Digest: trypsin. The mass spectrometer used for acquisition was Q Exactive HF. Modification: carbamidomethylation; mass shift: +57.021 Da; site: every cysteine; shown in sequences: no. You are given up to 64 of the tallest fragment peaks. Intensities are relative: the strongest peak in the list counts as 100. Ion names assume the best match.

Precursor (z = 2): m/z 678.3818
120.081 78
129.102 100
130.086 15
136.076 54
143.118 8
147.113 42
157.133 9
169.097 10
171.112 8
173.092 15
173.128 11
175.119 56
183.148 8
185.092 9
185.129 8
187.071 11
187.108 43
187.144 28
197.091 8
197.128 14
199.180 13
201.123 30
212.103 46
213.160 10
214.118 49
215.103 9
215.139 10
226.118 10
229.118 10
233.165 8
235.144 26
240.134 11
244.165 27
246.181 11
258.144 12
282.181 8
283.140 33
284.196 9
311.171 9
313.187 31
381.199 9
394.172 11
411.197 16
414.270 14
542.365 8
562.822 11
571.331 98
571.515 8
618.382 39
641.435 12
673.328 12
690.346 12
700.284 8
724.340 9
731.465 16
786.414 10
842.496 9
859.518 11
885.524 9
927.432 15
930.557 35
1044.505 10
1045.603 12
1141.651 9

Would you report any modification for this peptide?
Negative.

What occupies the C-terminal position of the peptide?
K (lysine).

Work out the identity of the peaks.
y1 +K	147.11
y2 +V	246.18
y6	618.38
y7 +L	731.47
y8 +Q	859.52
y9 +A	930.56
y11 +PN	1141.65
y11^2	571.33
b2 +DV	215.10
y1-18	129.10
y1-17	130.09
y8-17	842.50
y11-17^2	562.82
b2-18	197.09
a2	187.11
int PNA	283.14
int VPN	311.17
int AQL	313.19
int PNAQ	411.20

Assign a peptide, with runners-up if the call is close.
DVPNAQLATTVVK
Chance of being right: 99%
Other contenders: none

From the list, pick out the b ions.
b2.

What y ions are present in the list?
y1, y2, y6, y7, y8, y9 and y11.

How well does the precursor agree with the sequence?
Calculated m/z 678.3801 implies an error of +2.5 ppm.

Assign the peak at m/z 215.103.
The peak at m/z 215.103 comes from b2, that is, the first 2 residues (DV), charge 1+.